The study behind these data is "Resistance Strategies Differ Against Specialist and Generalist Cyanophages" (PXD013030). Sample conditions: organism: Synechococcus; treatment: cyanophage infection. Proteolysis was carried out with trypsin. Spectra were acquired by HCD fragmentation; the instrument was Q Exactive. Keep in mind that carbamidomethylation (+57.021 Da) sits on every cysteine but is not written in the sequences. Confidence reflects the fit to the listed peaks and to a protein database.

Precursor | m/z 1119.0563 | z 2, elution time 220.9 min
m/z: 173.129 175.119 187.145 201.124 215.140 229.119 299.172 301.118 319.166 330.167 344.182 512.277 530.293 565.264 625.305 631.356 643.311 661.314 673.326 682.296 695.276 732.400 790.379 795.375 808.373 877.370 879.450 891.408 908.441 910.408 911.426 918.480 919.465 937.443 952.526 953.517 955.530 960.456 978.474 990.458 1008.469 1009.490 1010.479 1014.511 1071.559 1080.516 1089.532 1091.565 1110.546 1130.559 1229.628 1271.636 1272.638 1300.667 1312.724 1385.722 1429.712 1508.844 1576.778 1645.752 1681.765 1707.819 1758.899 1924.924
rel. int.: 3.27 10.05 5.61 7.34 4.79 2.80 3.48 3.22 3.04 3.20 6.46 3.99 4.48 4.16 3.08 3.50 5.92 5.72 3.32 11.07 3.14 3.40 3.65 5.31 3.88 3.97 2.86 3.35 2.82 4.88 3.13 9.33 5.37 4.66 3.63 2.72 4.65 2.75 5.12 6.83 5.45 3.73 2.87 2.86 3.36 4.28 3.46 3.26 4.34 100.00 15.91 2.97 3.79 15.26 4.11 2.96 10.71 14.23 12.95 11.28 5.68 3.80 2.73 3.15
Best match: TVIDTMFEAVPDWTQTQVR (prob. 0.99)
Elemental formula: C99H153N25O32S
Monoisotopic mass: 2236.0834 Da
Error: +6.5 ppm
Intensity explained: 57%
Observed mass: 2236.098 Da
Residues whose order the peaks leave open: T1-V2, I3-T5, P11-D12, Q15-V18
Fragment assignments: a2 = 173.129 | y1 = 175.119 | b2 = 201.124 | ID internal = 229.119 | IDT internal = 330.167 | b5-H2O = 512.277 | y5 = 631.356 | b6-H2O = 643.311 | y6 = 732.400 | b7-H2O = 790.379 | y7 = 918.480 | b8 = 937.443 | b9-H2O = 990.458 | b9 = 1008.469 | y17-NH3++ = 1010.479 | b10-H2O = 1089.532 | prec-NH3++ = 1110.546 | y9 = 1130.559 | y10 = 1229.628 | y11 = 1300.667 | y12 = 1429.712 | y13 = 1576.778 | y14 = 1707.819